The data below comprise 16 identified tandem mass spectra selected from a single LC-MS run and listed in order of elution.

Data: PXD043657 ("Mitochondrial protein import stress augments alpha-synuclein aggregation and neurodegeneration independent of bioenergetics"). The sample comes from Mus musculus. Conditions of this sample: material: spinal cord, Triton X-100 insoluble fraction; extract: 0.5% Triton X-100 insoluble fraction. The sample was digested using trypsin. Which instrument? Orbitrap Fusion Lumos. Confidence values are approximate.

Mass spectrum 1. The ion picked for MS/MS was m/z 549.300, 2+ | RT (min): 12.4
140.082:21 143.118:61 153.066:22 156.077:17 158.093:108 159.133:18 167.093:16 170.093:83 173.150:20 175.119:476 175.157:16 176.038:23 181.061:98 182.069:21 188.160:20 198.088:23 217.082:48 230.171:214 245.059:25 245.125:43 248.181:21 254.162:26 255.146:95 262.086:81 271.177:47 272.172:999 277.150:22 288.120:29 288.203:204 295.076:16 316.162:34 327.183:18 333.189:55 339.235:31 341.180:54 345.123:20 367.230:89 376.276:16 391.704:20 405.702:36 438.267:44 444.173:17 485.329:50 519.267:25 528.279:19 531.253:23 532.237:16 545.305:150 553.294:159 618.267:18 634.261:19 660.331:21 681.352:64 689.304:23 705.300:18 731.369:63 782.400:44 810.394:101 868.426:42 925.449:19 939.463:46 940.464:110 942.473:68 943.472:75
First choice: [+229.1629]-HADQEIR 99%
PTMs: a TMT 6/10/11-plex tag on the N-terminus | Backbone bonds with an ion: 6 of 6 | Species: Mus musculus | Measured neutral mass: 1096.585 Da | Stretches of unproven order: none
Ion assignments:
  158.093 y1-NH3
  175.119 y1
  230.171 intact tag
  271.177 y2-NH3
  288.203 y2
  339.235 a1
  341.180 b4^2
  367.230 b1
  405.702 b5^2
  438.267 b2
  444.173 int. ADQE
  528.279 y4-NH3
  545.305 y4
  553.294 b3
  660.331 y5
  681.352 b4
  731.369 y6
  782.400 a5
  810.394 b5

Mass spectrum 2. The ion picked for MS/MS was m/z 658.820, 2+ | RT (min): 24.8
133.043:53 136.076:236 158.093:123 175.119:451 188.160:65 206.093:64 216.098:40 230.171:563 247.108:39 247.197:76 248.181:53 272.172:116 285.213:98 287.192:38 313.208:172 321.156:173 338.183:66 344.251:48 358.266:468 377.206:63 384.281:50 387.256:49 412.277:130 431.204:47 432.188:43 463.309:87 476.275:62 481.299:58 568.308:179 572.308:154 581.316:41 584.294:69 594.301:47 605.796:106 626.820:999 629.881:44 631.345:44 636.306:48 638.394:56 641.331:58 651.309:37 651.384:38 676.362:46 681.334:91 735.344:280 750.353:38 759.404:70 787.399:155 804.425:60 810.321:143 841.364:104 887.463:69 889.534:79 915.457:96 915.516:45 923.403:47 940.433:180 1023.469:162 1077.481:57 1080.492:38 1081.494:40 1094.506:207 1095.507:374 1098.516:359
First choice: [+229.1629]-M[+15.9949]VC[+57.0215]SQQYR 99%
PTMs: a TMT 6/10/11-plex tag on the N-terminus, oxidation on M1 and carbamidomethylation on C3 | Backbone bonds with an ion: 6 of 7 | Species: Mus musculus | Measured neutral mass: 1315.625 Da | Stretches of unproven order: none
Ion assignments:
  133.043 immonium C(cam)
  136.076 immonium Y
  158.093 y1-NH3
  175.119 y1
  230.171 intact tag
  321.156 y2-NH3
  338.183 y2
  377.206 b1
  412.277 b2-CH4SO
  476.275 b2
  572.308 b3-CH4SO
  594.301 y4
  626.820 p-CH4SO^2
  636.306 b3
  681.334 y5
  787.399 b5-CH4SO
  841.364 y6
  915.457 b6-CH4SO
  923.403 y7-NH3
  940.433 y7

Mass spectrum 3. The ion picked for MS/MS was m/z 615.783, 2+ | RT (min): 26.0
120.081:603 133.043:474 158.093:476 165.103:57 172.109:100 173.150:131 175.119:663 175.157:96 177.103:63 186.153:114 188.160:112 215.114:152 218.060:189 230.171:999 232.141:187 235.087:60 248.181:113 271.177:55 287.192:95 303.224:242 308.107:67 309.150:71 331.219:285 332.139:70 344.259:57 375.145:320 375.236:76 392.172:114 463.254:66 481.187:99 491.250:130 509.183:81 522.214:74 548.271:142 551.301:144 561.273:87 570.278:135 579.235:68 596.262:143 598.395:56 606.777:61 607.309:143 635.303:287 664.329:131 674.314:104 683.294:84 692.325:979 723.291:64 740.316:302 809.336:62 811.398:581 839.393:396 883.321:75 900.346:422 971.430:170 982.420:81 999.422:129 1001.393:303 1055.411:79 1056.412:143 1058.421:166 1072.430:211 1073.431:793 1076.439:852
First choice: [+229.1629]-TC[+57.0215]GSGFC[+57.0215]GR 99%
PTMs: a TMT 6/10/11-plex tag on the N-terminus, carbamidomethylation on C2 and carbamidomethylation on C7 | Backbone bonds with an ion: 8 of 8 | Species: Mus musculus | Measured neutral mass: 1229.551 Da | Stretches of unproven order: none
Ion assignments:
  120.081 immonium F
  133.043 immonium C(cam)
  158.093 y1-NH3
  175.119 y1
  215.114 y2-NH3
  218.060 int. C[+57.0215]G
  230.171 intact tag
  232.141 y2
  303.224 a1
  308.107 int. FC[+57.0215]
  331.219 b1
  375.145 y3-NH3
  392.172 y3
  463.254 a2
  491.250 b2
  522.214 y4-NH3
  548.271 b3
  579.235 y5-NH3
  596.262 y5
  606.777 p-H2O^2
  607.309 a4
  635.303 b4
  664.329 a5
  674.314 b5-H2O
  683.294 y6
  692.325 b5
  723.291 y7-NH3
  740.316 y7
  811.398 a6
  839.393 b6
  883.321 y8-NH3
  900.346 y8
  971.430 a7
  999.422 b7

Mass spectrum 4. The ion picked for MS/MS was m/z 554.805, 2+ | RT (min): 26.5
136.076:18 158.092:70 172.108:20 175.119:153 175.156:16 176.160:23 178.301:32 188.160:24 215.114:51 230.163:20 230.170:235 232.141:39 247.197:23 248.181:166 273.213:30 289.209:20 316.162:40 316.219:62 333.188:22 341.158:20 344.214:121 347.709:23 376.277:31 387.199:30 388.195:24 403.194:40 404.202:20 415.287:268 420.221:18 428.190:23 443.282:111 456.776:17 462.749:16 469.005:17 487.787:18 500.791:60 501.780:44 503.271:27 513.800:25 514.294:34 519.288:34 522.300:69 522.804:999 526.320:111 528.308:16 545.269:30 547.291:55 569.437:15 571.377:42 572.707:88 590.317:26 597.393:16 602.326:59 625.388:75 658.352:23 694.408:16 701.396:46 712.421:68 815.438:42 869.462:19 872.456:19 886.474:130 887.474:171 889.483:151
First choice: [+229.1629]-NVM[+15.9949]VSTGR 99%
PTMs: a TMT 6/10/11-plex tag on the N-terminus and oxidation on M3 | Backbone bonds with an ion: 7 of 7 | Measured neutral mass: 1107.595 Da | Stretches of unproven order: none
Ion assignments:
  158.092 y1-NH3
  175.119 y1
  215.114 y2-NH3
  230.170 intact tag
  232.141 y2
  316.162 y3-NH3
  316.219 a1
  333.188 y3
  344.214 b1
  403.194 y4-NH3
  415.287 a2
  420.221 y4
  443.282 b2
  519.288 y5
  522.804 p-CH4SO^2
  526.320 b3-CH4SO
  590.317 b3
  602.326 y6-CH4SO
  625.388 b4-CH4SO
  701.396 y7-CH4SO
  712.421 b5-CH4SO

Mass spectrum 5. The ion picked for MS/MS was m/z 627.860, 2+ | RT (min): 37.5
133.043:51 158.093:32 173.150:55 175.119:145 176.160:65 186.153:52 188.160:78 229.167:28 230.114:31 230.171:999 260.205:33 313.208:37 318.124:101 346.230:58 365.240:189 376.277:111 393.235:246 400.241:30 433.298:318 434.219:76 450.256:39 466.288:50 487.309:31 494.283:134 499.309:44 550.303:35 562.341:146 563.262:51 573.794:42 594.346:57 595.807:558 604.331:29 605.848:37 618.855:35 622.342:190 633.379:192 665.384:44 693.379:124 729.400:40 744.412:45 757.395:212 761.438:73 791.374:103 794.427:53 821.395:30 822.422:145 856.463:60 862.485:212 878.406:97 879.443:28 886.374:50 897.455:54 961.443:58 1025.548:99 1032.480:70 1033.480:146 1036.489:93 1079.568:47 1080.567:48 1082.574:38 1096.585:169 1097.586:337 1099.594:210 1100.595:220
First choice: [+229.1629]-YTQAEGK[+229.1629] 99%
PTMs: a TMT 6/10/11-plex tag on the N-terminus and a TMT 6/10/11-plex tag on K7 | Backbone bonds with an ion: 6 of 6 | Species: Mus musculus | Measured neutral mass: 1253.705 Da | Stretches of unproven order: none
Ion assignments:
  230.171 intact tag
  365.240 a1
  376.277 y1
  393.235 b1
  433.298 y2
  466.288 a2
  494.283 b2
  562.341 y3
  594.346 a3
  604.331 b3-H2O
  618.855 p-H2O^2
  622.342 b3
  633.379 y4
  665.384 a4
  693.379 b4
  744.412 y5-NH3
  761.438 y5
  794.427 a5
  822.422 b5
  862.485 y6
  879.443 b6
Likely co-fragmented peptide: [+229.1629]-M[+15.9949]SVEEVC[+57.0215]R/2 at m/z 627.81, with y1 175.119, y3 434.219, y4 563.262, y6 791.374, b5 821.395, y7 878.406

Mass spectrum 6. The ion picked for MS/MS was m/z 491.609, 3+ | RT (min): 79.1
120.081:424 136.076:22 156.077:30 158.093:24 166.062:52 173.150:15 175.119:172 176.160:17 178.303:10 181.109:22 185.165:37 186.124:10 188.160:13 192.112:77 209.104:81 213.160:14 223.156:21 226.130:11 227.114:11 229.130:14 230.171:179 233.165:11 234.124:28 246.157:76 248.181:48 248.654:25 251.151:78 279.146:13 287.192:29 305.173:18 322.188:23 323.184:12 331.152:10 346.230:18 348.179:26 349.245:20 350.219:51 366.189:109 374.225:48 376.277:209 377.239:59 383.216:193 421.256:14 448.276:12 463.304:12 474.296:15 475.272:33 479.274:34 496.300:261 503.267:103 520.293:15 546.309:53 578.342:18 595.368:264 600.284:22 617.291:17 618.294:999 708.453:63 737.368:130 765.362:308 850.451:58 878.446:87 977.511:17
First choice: [+229.1629]-GSEDFLVIHAR 99%
PTMs: a TMT 6/10/11-plex tag on the N-terminus | Backbone bonds with an ion: 10 of 10 | Species: Mus musculus | Measured neutral mass: 1471.805 Da | Stretches of unproven order: none
Ion assignments:
  120.081 immonium F
  158.093 y1-NH3
  175.119 y1
  181.109 int. HA-CO
  185.165 int. LV-CO
  192.112 y3^2
  209.104 int. HA
  213.160 int. LV
  223.156 int. IH-CO
  229.130 y2-NH3
  230.171 intact tag
  246.157 y2
  248.654 y4^2
  251.151 int. IH
  287.192 b1
  322.188 int. IHA
  346.230 a2
  350.219 int. VIH
  366.189 y3-NH3
  374.225 b2
  383.216 y3
  421.256 int. VIHA
  463.304 int. LVIH
  475.272 a3
  479.274 y4-NH3
  496.300 y4
  503.267 b3
  578.342 y5-NH3
  595.368 y5
  600.284 b4-H2O
  618.294 b4
  708.453 y6
  737.368 a5
  765.362 b5
  850.451 a6
  878.446 b6
  977.511 b7

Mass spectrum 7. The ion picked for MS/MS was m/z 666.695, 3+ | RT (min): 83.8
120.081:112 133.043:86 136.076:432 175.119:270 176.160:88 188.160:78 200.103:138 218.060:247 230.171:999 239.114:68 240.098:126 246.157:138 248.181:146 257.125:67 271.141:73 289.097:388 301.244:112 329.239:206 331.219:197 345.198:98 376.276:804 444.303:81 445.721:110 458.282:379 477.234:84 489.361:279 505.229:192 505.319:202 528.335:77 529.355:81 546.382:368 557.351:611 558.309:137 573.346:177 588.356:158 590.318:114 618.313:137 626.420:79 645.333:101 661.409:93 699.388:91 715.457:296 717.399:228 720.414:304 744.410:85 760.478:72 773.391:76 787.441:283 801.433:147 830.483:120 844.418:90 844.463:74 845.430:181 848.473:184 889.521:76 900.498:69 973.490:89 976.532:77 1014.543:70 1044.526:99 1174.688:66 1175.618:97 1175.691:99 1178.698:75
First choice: [+229.1629]-VEVYQQQIEM[+15.9949]EK[+229.1629] 99%
PTMs: a TMT 6/10/11-plex tag on the N-terminus, oxidation on M10 and a TMT 6/10/11-plex tag on K12 | Backbone bonds with an ion: 8 of 11 | Species: Mus musculus | Measured neutral mass: 1997.063 Da | Stretches of unproven order: Q7-M10
Ion assignments:
  136.076 immonium Y
  230.171 intact tag
  301.244 a1
  329.239 b1
  376.276 y1
  458.282 b2
  505.319 y2
  529.355 a3
  557.351 b3
  588.356 y3-CH4SO
  717.399 y4-CH4SO
  720.414 b4
  830.483 y5-CH4SO
  848.473 b5
  976.532 b6

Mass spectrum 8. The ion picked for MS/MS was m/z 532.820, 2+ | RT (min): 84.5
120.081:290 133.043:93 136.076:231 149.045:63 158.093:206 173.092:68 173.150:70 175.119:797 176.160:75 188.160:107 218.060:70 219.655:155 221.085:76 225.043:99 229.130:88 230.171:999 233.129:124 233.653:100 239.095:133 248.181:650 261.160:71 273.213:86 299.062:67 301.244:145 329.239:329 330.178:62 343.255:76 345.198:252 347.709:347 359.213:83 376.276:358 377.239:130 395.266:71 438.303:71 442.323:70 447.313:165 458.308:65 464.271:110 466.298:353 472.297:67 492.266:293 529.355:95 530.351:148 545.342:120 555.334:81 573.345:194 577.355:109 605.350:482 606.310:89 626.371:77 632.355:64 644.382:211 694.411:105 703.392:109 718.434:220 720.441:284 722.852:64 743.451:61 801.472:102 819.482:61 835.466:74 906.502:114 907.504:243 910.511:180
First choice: [+229.1629]-DFLLTAR 99%
PTMs: a TMT 6/10/11-plex tag on the N-terminus | Backbone bonds with an ion: 6 of 6 | Species: Mus musculus | Measured neutral mass: 1063.625 Da | Stretches of unproven order: none
Ion assignments:
  120.081 immonium F
  158.093 y1-NH3
  175.119 y1
  229.130 y2-NH3
  230.171 intact tag
  330.178 y3-NH3
  345.198 b1
  464.271 a2
  492.266 b2
  577.355 a3
  605.350 b3
  718.434 b4
  720.441 y6
  801.472 b5-H2O
  819.482 b5

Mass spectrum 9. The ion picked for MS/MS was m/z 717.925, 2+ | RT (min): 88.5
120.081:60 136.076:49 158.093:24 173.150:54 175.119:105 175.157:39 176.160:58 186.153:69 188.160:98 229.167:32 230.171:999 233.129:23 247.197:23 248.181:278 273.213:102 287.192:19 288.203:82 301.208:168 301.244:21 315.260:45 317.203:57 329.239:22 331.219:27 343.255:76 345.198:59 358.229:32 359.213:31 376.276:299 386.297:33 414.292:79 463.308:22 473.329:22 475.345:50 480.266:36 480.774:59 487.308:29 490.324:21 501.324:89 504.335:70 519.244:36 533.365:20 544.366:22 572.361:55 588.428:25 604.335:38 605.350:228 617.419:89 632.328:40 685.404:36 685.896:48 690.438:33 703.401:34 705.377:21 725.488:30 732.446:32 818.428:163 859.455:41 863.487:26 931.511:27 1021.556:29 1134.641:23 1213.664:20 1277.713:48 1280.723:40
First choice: [+229.1629]-ALSAMDLQK[+229.1629] 99%
PTMs: a TMT 6/10/11-plex tag on the N-terminus and a TMT 6/10/11-plex tag on K9 | Backbone bonds with an ion: 8 of 8 | Species: Mus musculus | Measured neutral mass: 1433.835 Da | Stretches of unproven order: none
Ion assignments:
  230.171 intact tag
  273.213 a1
  301.208 b1
  376.276 y1
  386.297 a2
  414.292 b2
  473.329 a3
  487.308 y2-NH3
  501.324 b3
  504.335 y2
  544.366 a4
  572.361 b4
  617.419 y3
  703.401 b5
  732.446 y4
  818.428 b6
  863.487 y5
  931.511 b7
  1021.556 y7
  1134.641 y8

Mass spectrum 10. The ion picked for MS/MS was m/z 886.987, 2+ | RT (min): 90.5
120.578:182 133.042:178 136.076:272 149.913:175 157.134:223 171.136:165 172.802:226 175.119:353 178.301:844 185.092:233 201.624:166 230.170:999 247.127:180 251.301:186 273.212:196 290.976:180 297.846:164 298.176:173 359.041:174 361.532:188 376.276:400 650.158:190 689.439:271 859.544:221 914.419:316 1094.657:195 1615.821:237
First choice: [+42.0106]-AAIDTERDGLALEK[+229.1629] 90%
PTMs: acetylation on the N-terminus and a TMT 6/10/11-plex tag on K14 | Backbone bonds with an ion: 5 of 13 | Species: Mus musculus | Measured neutral mass: 1771.959 Da | Stretches of unproven order: A1-A2, D4-D8, G9-L10, A11-E13
Ion assignments:
  185.092 b2
  230.170 intact tag
  298.176 b3
  376.276 y1
  689.439 y4
  859.544 y6
  914.419 b8

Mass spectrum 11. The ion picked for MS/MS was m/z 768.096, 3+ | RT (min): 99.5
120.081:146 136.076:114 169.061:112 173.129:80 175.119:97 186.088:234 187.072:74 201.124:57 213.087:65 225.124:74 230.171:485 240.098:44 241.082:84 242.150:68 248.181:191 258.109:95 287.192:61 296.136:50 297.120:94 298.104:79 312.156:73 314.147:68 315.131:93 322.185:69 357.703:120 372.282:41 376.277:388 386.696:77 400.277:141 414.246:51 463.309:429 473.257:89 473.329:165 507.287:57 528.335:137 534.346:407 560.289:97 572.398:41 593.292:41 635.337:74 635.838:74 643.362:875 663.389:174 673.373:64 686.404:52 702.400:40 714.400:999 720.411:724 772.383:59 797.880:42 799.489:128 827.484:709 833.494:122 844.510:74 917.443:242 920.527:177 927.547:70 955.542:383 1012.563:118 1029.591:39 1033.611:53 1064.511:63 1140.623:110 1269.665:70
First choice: [+229.1629]-GLQDALQGQELSLGEASK[+229.1629] 99%
PTMs: a TMT 6/10/11-plex tag on the N-terminus and a TMT 6/10/11-plex tag on K18 | Backbone bonds with an ion: 17 of 17 | Species: Mus musculus | Measured neutral mass: 2301.266 Da | Stretches of unproven order: none
Ion assignments:
  173.129 int. LS-CO
  186.088 int. QG
  187.072 int. DA
  201.124 int. LS
  230.171 intact tag
  240.098 int. QE-H2O
  242.150 int. LQ
  258.109 int. QE
  287.192 b1
  314.147 int. QGQ
  315.131 int. QDA
  372.282 a2
  376.277 y1
  400.277 b2
  463.309 y2
  528.335 b3
  534.346 y3
  643.362 b4
  663.389 y4
  686.404 a5
  702.400 y5-H2O
  714.400 b5
  720.411 y5
  799.489 a6
  827.484 b6
  833.494 y6
  920.527 y7
  927.547 a7
  955.542 b7
  1012.563 b8
  1033.611 y8
  1140.623 b9
  1269.665 b10

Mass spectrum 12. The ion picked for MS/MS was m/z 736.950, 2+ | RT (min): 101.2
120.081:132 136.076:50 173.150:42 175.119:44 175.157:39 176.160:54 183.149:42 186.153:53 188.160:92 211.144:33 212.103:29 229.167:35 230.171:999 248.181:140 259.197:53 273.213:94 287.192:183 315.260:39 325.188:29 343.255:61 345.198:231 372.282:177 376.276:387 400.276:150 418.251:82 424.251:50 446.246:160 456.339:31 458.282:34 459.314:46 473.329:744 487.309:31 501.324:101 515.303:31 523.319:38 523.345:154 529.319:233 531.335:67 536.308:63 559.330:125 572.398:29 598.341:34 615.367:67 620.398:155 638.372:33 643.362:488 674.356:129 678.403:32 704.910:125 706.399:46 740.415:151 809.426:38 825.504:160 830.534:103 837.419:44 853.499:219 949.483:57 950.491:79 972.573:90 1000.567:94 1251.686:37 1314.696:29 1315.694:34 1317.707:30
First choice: [+229.1629]-GLENPLFPK[+229.1629] 99%
PTMs: a TMT 6/10/11-plex tag on the N-terminus and a TMT 6/10/11-plex tag on K9 | Backbone bonds with an ion: 8 of 8 | Measured neutral mass: 1471.885 Da | Stretches of unproven order: none
Ion assignments:
  120.081 immonium F
  183.149 int. PL-CO
  211.144 int. PL
  212.103 int. NP
  230.171 intact tag
  259.197 a1
  287.192 b1
  325.188 int. NPL
  372.282 a2
  376.276 y1
  400.276 b2
  473.329 y2
  501.324 a3
  529.319 b3
  615.367 a4
  620.398 y3
  643.362 b4
  740.415 b5
  825.504 a6
  830.534 y5
  853.499 b6
  972.573 a7
  1000.567 b7
Likely co-fragmented peptide: [+229.1629]-DTLFQDFK[+229.1629]/2 at m/z 736.42, with b2 446.246, y2 523.345, b3 559.330, y3 638.372, b4 706.399, b6 949.483

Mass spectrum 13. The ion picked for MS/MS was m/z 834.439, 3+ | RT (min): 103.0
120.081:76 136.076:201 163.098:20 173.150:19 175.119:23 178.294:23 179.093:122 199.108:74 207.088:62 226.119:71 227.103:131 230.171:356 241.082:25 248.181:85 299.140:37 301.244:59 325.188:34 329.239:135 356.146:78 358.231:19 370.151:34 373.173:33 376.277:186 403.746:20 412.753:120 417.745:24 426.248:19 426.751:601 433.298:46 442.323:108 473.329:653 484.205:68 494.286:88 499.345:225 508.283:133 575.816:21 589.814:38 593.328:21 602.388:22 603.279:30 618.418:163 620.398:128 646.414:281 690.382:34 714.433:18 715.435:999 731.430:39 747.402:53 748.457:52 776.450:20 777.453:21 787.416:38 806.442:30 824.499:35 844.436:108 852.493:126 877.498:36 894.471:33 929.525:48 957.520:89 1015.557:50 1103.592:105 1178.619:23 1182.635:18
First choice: [+229.1629]-QLGSGDGIPQVYYFGPC[+57.0215]GK[+229.1629] 90%
PTMs: a TMT 6/10/11-plex tag on the N-terminus, carbamidomethylation on C17 and a TMT 6/10/11-plex tag on K19 | Backbone bonds with an ion: 11 of 18 | Species: Mus musculus | Measured neutral mass: 2500.295 Da | Stretches of unproven order: L2-D6, P9-Q10, V11-Y13
Ion assignments:
  120.081 immonium F
  136.076 immonium Y
  230.171 intact tag
  358.231 b1
  376.277 y1
  433.298 y2
  593.328 y3
  690.382 y4
  747.402 y5
  787.416 b6
  844.436 b7
  894.471 y6
  929.525 a8
  957.520 b8
  1182.635 b10

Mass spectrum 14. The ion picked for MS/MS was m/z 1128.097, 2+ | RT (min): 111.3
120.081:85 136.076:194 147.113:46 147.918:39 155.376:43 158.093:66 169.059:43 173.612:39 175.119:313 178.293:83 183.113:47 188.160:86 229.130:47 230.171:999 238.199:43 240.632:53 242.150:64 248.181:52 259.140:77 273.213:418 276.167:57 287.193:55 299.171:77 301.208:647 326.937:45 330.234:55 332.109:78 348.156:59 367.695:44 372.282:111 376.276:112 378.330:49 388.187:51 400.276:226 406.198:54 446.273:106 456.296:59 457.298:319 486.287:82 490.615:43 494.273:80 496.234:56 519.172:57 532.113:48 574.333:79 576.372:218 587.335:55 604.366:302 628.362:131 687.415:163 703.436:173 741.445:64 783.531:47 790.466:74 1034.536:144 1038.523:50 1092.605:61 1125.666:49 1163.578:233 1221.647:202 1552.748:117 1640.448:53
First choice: [+229.1629]-AVGFVSEDEYLEIQGITR 99%
PTMs: a TMT 6/10/11-plex tag on the N-terminus | Backbone bonds with an ion: 13 of 17 | Species: Mus musculus | Measured neutral mass: 2254.179 Da | Stretches of unproven order: E7-D8, Y10-E12, G15-I16
Ion assignments:
  120.081 immonium F
  136.076 immonium Y
  158.093 y1-NH3
  175.119 y1
  230.171 intact tag
  242.150 int. IQ
  259.140 y2-NH3
  273.213 a1
  276.167 y2
  299.171 int. IQG
  301.208 b1
  332.109 int. SED
  372.282 a2
  388.187 int. EYL-H2O
  400.276 b2
  406.198 int. EYL
  446.273 y4
  457.298 b3
  574.333 y5
  576.372 a4
  604.366 b4
  687.415 y6
  703.436 b5
  790.466 b6
  1034.536 b8
  1092.605 y9
  1163.578 b9
  1221.647 y10
  1552.748 y13
Likely co-fragmented peptide: [+229.1629]-GAQAAIVVYDITNTDTFAR/2 at m/z 1128.10, with b3 486.287, y4 494.273, b5 628.362, b6 741.445, y9 1038.523

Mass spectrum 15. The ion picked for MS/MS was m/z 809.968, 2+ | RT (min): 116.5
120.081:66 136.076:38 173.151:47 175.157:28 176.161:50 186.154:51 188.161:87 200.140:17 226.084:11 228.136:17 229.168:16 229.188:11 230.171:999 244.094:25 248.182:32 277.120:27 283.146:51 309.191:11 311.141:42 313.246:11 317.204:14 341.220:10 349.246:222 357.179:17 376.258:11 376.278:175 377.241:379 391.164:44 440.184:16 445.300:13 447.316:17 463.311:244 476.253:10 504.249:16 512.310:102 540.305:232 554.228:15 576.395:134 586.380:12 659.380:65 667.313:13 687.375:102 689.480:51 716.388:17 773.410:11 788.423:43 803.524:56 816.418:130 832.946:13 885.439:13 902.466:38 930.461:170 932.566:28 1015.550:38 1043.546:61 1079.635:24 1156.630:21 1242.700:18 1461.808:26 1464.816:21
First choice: [+229.1629]-FYFENLLSK[+229.1629] 99%
PTMs: a TMT 6/10/11-plex tag on the N-terminus and a TMT 6/10/11-plex tag on K9 | Backbone bonds with an ion: 8 of 8 | Species: Mus musculus | Measured neutral mass: 1617.921 Da | Stretches of unproven order: none
Ion assignments:
  120.081 immonium F
  136.076 immonium Y
  200.140 int. NL-CO
  226.084 int. EN-H2O
  228.136 int. NL
  230.171 intact tag
  244.094 int. EN
  277.120 int. FE
  283.146 int. YF-CO
  311.141 int. YF
  341.220 int. NLL
  349.246 a1
  357.179 int. ENL
  376.278 y1
  377.241 b1
  391.164 int. FEN
  440.184 int. YFE
  445.300 y2-H2O
  463.311 y2
  504.249 int. FENL
  512.310 a2
  540.305 b2
  554.228 int. YFEN
  576.395 y3
  659.380 a3
  687.375 b3
  689.480 y4
  788.423 a4
  803.524 y5
  816.418 b4
  902.466 a5
  930.461 b5
  932.566 y6
  1015.550 a6
  1043.546 b6
  1079.635 y7
  1156.630 b7
  1242.700 y8

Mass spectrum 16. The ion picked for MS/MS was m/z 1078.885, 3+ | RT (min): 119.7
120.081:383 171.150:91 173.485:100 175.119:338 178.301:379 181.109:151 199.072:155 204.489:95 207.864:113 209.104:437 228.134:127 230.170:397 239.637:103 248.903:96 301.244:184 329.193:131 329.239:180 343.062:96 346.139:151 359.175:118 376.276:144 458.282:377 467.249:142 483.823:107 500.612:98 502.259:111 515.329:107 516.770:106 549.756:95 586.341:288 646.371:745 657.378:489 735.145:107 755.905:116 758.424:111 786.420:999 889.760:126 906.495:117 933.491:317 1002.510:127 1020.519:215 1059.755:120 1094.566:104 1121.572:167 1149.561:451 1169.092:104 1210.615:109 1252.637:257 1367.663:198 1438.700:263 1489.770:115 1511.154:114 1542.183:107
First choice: [+229.1629]-VEQAEFSELNLVAHADGTYAVDMQVLR 99%
PTMs: a TMT 6/10/11-plex tag on the N-terminus | Backbone bonds with an ion: 16 of 26 | Species: Mus musculus | Measured neutral mass: 3233.633 Da | Stretches of unproven order: L9-L11, V12-H14, G17-T18, Y19-D22, Q24-L26
Ion assignments:
  120.081 immonium F
  175.119 y1
  181.109 int. AH-CO
  209.104 int. AH
  228.134 int. LN
  230.170 intact tag
  301.244 a1
  329.239 b1
  359.175 int. MQV
  458.282 b2
  515.329 y4
  586.341 b3
  646.371 y5
  657.378 b4
  758.424 a5
  786.420 b5
  933.491 b6
  1002.510 b7-H2O
  1020.519 b7
  1094.566 y9
  1121.572 a8
  1149.561 b8
  1252.637 y11
  1367.663 y12
  1438.700 y13
  1489.770 b11